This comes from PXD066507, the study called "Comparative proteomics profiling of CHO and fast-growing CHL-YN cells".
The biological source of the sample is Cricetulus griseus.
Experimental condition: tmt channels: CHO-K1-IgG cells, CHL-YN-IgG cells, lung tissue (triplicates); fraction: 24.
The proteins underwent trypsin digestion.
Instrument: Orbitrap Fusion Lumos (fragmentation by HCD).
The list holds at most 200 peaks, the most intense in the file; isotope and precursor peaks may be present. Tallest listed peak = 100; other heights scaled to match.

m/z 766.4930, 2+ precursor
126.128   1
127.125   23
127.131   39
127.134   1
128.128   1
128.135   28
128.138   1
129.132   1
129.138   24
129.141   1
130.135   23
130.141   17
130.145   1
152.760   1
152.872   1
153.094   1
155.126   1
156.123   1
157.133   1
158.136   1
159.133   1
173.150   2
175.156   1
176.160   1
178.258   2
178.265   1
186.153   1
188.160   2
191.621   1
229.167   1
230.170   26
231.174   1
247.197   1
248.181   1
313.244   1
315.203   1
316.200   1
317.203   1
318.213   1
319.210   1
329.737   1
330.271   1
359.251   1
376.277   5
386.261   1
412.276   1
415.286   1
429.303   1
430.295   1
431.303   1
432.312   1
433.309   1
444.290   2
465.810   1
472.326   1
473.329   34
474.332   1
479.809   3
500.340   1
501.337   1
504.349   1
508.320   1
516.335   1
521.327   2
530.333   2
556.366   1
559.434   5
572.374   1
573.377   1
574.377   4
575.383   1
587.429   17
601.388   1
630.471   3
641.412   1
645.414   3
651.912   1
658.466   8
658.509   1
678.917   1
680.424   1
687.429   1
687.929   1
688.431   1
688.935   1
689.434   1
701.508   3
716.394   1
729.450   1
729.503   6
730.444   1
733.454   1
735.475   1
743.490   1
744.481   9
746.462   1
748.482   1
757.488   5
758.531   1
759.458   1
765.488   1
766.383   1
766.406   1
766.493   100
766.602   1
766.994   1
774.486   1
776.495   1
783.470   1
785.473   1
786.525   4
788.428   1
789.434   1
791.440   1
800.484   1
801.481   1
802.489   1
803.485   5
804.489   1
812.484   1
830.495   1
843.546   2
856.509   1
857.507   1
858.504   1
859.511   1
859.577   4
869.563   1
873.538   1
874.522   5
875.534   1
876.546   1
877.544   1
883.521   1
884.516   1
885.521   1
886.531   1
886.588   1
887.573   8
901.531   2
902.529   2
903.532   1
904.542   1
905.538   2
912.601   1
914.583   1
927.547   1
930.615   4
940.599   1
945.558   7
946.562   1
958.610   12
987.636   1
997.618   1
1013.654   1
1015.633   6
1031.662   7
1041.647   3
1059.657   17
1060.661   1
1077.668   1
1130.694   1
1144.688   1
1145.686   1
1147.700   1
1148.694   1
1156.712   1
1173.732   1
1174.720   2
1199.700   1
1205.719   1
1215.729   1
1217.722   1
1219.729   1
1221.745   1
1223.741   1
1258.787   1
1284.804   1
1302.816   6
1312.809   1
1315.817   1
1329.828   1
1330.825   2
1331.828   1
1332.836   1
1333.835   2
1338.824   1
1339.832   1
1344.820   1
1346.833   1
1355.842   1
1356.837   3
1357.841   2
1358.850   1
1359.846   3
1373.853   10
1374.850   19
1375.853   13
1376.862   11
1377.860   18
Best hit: [+229.1629]-K[+229.1629]AAGTATPK[+229.1629] (confidence 0.99)
Modifications: a TMT 6/10/11-plex tag on the N-terminus, a TMT 6/10/11-plex tag on K1 and a TMT 6/10/11-plex tag on K9 | Share of listed intensity explained: 71% | Bond coverage: 8 of 8 | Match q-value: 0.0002 | Observed mass: 1530.971 Da
What each peak is: 766.493 precursor²⁺ | 127.131 tag reporter | 473.329 y_2 | 128.135 tag reporter | 230.170 cleaved tag | 129.138 tag reporter | 127.125 tag reporter | 130.135 tag reporter | 130.141 tag reporter | 1059.657 b_7 | 587.429 b_1 | 958.610 b_6 | 658.466 b_2 | 887.573 b_5 | 945.558 y_8 | 1031.662 a_7 | 729.503 b_3 | 757.488 precursor-H2O²⁺ | 559.434 a_1 | 874.522 y_7 | 803.485 y_6 | 376.277 y_1 | 574.377 y_3 | 786.525 b_4 | 930.615 a_6 | 859.577 a_5 | 630.471 a_2 | 645.414 y_4 | 479.809 b_6²⁺ | 1041.647 b_7-H2O | 701.508 a_3 | 530.333 b_7²⁺ | 444.290 b_5²⁺ | 521.327 b_7-H2O²⁺ | 746.462 y_5 | 940.599 b_6-H2O | 766.994 precursor²⁺ isotope | 804.489 y_6 isotope | 556.366 y_3-H2O | 126.128 tag reporter | 128.128 tag reporter | 927.547 y_8-H2O | 869.563 b_5-H2O | 785.473 y_6-H2O | 129.132 tag reporter | 127.134 tag reporter | 474.332 y_2 isotope | 857.507 y_7-H2O isotope | 1156.712 b_8 | 1060.661 b_7 isotope | 856.509 y_7-H2O | 575.383 y_3 isotope | 946.562 y_8 isotope | 128.138 tag reporter | 858.504 y_7-H2O 2nd isotope | 129.141 tag reporter | 758.531 a_4 | 859.511 y_7-H2O 3rd isotope | 130.145 tag reporter | 359.251 y_1-NH3 | 231.174 cleaved tag isotope